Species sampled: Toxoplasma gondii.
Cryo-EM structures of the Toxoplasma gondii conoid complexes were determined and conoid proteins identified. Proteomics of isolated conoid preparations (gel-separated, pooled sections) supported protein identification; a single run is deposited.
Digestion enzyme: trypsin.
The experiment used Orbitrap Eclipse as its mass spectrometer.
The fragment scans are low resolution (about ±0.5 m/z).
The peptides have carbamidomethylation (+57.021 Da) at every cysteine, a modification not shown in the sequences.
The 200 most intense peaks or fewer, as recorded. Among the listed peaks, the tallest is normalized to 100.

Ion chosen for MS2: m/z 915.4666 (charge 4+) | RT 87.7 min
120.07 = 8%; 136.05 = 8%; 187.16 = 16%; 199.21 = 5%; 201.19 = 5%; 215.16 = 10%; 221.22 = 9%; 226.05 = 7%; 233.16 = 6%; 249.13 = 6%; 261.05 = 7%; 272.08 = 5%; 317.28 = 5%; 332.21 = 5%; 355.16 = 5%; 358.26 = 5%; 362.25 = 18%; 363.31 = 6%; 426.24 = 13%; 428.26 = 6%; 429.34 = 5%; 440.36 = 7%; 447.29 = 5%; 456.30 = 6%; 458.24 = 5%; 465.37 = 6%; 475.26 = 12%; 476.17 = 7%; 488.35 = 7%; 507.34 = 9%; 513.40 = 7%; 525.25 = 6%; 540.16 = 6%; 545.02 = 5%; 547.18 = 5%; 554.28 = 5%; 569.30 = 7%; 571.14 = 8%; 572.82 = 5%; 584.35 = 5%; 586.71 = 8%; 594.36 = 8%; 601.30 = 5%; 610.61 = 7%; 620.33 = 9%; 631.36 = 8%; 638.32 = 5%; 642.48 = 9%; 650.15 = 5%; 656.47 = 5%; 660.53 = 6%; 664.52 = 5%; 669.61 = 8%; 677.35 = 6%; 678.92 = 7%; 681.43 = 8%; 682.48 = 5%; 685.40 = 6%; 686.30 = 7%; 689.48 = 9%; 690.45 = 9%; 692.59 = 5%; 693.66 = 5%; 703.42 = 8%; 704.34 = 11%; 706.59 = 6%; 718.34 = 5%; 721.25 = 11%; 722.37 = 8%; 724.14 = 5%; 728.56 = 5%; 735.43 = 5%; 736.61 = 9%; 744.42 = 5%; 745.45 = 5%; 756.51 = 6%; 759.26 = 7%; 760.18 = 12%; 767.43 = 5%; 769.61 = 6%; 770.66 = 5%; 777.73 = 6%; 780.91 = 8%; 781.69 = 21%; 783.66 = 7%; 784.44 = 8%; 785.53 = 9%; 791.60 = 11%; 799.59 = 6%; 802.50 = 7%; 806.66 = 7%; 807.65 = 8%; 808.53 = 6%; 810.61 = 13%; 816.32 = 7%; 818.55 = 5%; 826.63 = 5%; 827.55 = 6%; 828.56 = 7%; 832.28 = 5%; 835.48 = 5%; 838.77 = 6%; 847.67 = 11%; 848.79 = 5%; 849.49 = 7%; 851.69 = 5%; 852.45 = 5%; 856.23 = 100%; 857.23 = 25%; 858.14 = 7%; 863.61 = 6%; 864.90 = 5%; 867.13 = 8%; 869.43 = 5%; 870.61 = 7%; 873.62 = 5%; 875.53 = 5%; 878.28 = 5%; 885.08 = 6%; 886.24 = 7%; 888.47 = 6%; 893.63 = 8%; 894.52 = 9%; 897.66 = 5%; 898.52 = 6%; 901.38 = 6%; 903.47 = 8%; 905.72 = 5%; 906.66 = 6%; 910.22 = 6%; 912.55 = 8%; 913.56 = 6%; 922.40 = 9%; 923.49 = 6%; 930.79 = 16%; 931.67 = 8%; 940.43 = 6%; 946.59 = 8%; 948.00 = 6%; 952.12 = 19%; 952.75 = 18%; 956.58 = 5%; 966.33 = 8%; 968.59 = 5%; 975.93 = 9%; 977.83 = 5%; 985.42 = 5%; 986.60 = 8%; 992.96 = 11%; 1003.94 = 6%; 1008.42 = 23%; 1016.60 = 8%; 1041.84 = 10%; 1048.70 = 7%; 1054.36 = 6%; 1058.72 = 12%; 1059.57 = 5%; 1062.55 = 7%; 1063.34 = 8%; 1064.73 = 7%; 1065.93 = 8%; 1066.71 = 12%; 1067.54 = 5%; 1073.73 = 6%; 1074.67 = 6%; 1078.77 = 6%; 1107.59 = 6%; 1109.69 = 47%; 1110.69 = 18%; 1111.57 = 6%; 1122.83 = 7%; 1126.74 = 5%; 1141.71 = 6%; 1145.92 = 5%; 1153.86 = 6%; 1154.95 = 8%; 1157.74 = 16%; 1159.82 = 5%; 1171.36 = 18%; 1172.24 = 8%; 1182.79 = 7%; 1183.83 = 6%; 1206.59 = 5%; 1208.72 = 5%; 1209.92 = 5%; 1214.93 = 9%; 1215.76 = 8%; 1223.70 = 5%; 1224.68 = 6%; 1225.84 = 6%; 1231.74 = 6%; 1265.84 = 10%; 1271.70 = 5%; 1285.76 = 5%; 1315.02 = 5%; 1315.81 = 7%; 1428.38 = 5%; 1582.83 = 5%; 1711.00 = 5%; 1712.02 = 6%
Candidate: TIFLYPAPQAESPIM(ox)CIPAADAQVQYVVEHRK [secure, 99%]
Chemical formula: C165H256N42O48S2 | Monoisotopic mass: 3657.8324 Da | Error: +1.3 ppm | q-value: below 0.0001 | Protein match: PH domain-containing protein (TGME49_202120, S8GEJ5) | Location: 1093-1124 | Taxon: Toxoplasma gondii | Observed mass: 3657.837 Da
Peaks accounted for:
ion	m/z
y3	440.36
y4	569.30
y7	930.79
y8	1058.72
y9	1157.74
y10	1285.76
y12²⁺	736.61
y15	1711.00
y15²⁺	856.23
y17²⁺	992.96
y18²⁺	1065.93
y20²⁺	1171.36
y21²⁺	1214.93
y25³⁺	952.12
y26³⁺	975.93
b2	215.16
b3	362.25
b4	475.26
b6	735.43
b7	806.66
b8	903.47
b11	1231.74
b5-H2O	620.33
b17-H2O²⁺	966.33
a2	187.16
y16²⁺ or y7-H2O	912.55
immonium F	120.07
immonium Y	136.05
b3 iso1	363.31
y7 iso1	931.67
y8 iso1	1059.57
y15 iso1	1712.02